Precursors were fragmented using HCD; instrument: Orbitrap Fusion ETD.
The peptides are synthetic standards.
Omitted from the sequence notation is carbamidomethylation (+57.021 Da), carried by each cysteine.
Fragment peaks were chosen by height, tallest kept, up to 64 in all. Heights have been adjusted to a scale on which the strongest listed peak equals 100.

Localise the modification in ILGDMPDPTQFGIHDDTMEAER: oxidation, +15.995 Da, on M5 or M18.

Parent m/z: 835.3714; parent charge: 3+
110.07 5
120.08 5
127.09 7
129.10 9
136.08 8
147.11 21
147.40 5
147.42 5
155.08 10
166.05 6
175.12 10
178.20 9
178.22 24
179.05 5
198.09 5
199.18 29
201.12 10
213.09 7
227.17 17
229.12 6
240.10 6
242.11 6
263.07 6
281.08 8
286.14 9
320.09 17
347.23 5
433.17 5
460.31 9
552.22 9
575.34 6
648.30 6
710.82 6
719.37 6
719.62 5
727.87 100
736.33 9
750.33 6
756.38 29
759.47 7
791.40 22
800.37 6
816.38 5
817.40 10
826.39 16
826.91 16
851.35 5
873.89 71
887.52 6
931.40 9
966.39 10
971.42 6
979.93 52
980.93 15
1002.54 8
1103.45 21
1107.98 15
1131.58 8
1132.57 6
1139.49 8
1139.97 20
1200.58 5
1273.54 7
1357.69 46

When tested against y15^2+ at 873.89, y17^2+ at 979.93 and y9 at 1103.45, the placement at M5 holds and the placement at M18 does not. The modification is placed on M5, which gives ILGDM[Oxidation]PDPTQFGIHDDTMEAER.

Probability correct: 0.99
Peak labels:
- imm. H, 110.07
- imm. F, 120.08
- y1, 175.12
- a2, 199.18
- b2, 227.17
- y2-18, 286.14
- internal GDM[Oxidation], 320.09
- internal LGDM[Oxidation], 433.17
- y9^2+, 552.22
- y12^2+, 710.82
- y6, 736.33
- y14-18^2+, 816.38
- y7, 851.35
- y15^2+, 873.89
- y16^2+, 931.40
- y8, 966.39
- y17-17^2+, 971.42
- y17^2+, 979.93
- y9, 1103.45
- y20^2+, 1139.49
- y11, 1273.54